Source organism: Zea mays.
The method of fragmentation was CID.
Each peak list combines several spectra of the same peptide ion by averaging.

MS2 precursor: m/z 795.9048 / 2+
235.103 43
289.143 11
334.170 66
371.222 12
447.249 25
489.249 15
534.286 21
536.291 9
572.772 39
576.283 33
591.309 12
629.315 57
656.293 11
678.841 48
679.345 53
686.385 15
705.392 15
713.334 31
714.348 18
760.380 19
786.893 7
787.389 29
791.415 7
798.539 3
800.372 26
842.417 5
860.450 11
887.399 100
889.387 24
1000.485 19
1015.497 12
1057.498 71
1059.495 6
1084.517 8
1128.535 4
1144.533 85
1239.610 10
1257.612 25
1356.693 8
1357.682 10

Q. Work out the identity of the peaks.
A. 235.10 [b2+] | 334.17 [b3+] | 371.22 [int. LSGL] | 447.25 [b4+] | 489.25 [y3+] | 534.29 [b5+] | 572.77 [y10++] | 576.28 [y4+] | 591.31 [b6+] | 629.32 [y11++] | 678.84 [y12++] | 679.35 [y12++ M+1] | 686.39 [b7-H2O+] | 713.33 [y5+] | 714.35 [y5+ M+1] | 760.38 [y13++] | 786.89 [p-H2O++] | 787.39 [p-NH3++] | 791.42 [b8+] | 800.37 [y6+] | 860.45 [b9-H2O+] | 887.40 [y7+] | 1000.49 [y8+] | 1015.50 [b10+] | 1057.50 [y9+] | 1084.52 [b11-H2O+] | 1144.53 [y10+] | 1239.61 [y11-H2O+] | 1257.61 [y11+] | 1356.69 [y12+] | 1357.68 [y12+ M+1]

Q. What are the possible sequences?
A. AYVLSGLSSHSWQR (99%)

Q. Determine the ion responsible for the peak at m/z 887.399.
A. The peak at m/z 887.399 is assigned to y7+, which represents the last 7 residues (SSHSWQR), charge 1+.